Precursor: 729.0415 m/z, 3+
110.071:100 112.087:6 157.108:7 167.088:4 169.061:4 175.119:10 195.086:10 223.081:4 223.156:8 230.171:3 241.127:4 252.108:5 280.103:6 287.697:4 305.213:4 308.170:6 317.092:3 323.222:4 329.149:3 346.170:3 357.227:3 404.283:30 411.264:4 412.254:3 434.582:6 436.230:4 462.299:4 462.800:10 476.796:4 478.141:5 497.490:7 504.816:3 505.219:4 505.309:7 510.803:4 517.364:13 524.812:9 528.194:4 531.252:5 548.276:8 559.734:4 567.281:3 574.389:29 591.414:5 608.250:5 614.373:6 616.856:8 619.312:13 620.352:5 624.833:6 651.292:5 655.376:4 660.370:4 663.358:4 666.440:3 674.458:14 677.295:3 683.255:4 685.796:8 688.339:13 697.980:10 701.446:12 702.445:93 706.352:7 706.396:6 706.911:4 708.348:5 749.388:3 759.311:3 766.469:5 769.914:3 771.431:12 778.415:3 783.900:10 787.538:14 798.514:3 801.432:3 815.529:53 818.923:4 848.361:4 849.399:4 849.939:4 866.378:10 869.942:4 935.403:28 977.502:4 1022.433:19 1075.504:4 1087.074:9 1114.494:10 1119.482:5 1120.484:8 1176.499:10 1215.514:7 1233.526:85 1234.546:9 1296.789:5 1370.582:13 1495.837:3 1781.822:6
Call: [+304.2071]-VLGQLHGGPSS[-18.0106]C[+57.0215]SATGTNR
ID confidence: tentative, 60%
Runners-up: [+304.2071]-VLGQLHGGPS[-18.0106]SC[+57.0215]SATGTNR [speculative, 20%]; [+304.2071]-VLGQLHGGPSSC[+57.0215]S[-18.0106]ATGTNR [speculative, 5%]
Organism: Achromobacter lyticus
Matched peaks under the best match:
110.071 → imm H
112.087 → imm R-NH3
157.108 → y1-H2O
175.119 → y1
195.086 → internal HG
252.108 → internal HGG
305.213 → tag ion
308.170 → internal LHG
317.092 → internal SS[-18.0106]C[+57.0215]
404.283 → b1
412.254 → internal LGQL
436.230 → internal GQLH
476.796 → b6²⁺
505.309 → b7²⁺
517.364 → b2
524.812 → b8-H2O²⁺
531.252 → y5-NH3
548.276 → y5
574.389 → b3
616.856 → b10-H2O²⁺
619.312 → y6
660.370 → b11²⁺
685.796 → y14²⁺
688.339 → y7-H2O
702.445 → b4
706.352 → y7
783.900 → b13²⁺
787.538 → a5
798.514 → b5-NH3
815.529 → b5
848.361 → y8-H2O
866.378 → y8
869.942 → b15²⁺
935.403 → y9
1022.433 → y10
1119.482 → y11
1176.499 → y12
1215.514 → y13-H2O
1233.526 → y13
1370.582 → y14
1781.822 → y18

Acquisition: Species of origin: Homo sapiens. Post-mortem spinal cord tissue from C9orf72 ALS patients treated with the antisense oligonucleotide BIIB078, untreated C9orf72 ALS cases and controls was profiled by global proteomics to assess target engagement and proteome changes. Samples were TMT-multiplexed in two batches, each fractionated offline by high-pH reversed-phase chromatography. Urea lysis, LysC/trypsin digestion, HLB desalting, TMT labelling with a pooled internal standard per batch, high-pH reversed-phase offline fractionation, nano C18 180-min gradient, data-dependent HCD MS/MS on Orbitrap Astral. Recorded for this sample: run type: fraction series; material: spinal cord tissue; extract: high-pH reversed-phase peptide fraction; fraction: 06. Peptides were produced with trypsin as the protease. The mass spectrometer used was Orbitrap Astral, with HCD as the fragmentation method.